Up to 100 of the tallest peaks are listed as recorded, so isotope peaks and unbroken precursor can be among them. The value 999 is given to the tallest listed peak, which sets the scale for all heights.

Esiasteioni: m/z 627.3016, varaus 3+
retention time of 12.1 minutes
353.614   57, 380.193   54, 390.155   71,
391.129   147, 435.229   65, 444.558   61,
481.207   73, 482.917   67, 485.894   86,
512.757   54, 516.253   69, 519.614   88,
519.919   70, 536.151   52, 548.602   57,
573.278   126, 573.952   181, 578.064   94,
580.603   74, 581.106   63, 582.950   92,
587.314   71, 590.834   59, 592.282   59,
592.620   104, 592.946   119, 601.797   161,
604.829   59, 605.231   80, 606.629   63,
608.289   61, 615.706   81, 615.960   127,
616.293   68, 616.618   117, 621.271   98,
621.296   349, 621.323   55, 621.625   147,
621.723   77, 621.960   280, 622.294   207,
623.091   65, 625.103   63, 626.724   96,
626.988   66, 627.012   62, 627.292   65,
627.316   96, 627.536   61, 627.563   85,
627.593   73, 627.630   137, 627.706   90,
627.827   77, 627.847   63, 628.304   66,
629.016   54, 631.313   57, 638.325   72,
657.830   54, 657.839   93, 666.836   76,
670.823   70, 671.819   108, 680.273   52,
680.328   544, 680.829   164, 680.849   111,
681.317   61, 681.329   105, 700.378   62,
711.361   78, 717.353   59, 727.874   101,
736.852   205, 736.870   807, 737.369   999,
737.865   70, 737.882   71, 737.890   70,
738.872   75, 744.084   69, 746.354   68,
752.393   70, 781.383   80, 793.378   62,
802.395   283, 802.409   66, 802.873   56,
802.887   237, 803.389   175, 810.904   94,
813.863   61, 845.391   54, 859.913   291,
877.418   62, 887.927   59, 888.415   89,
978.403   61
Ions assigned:
| m/z | ion |
|---|---|
| 592.282 | y(6) |
| 516.253 | b(4) |
| 781.383 | b(6) +HQ |
| 680.328 | b(11)++ |
| 736.870 | b(12)++ +I |
| 802.395 | b(13)++ +M |
| 887.927 | b(15)++ +NG |
| 391.129 | y(4)-NH3 |
| 671.819 | b(11)-NH3++ |
| 727.874 | b(12)-H2O++ |
| 793.378 | b(13)-H2O++ |
| 621.296 | prec-H2O+++ |
| 435.229 | YSAI internal |
| 621.625 | prec-H2O+++ isotope |
| 621.960 | prec-H2O+++ 2nd isotope |
| 622.294 | prec-H2O+++ 3rd isotope |
| 680.829 | b(11)++ isotope |
| 681.329 | b(11)++ 2nd isotope |
| 737.369 | b(12)++ isotope |
| 737.865 | b(12)++ 2nd isotope |
Call: RMVEHQKEYSAIMNGS
Match probability: 90%
Mods: none; Chemical formula: C78H126N24O26S2; Calculated mass: 1878.8717 Da; Mass error: +6.0 ppm; Matched intensity: 41%; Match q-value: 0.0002; Observed mass: 1878.883 Da; Order not fixed by the main ion series: R1-E4, H5-Q6, K7-S10, N14-G15

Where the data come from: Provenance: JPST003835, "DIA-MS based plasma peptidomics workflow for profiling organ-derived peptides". The sample originates from Mus musculus. Recorded for this sample: material: liver; extract: endogenous peptide extract. Digestion enzyme: none used. MS/MS acquired on timsTOF HT.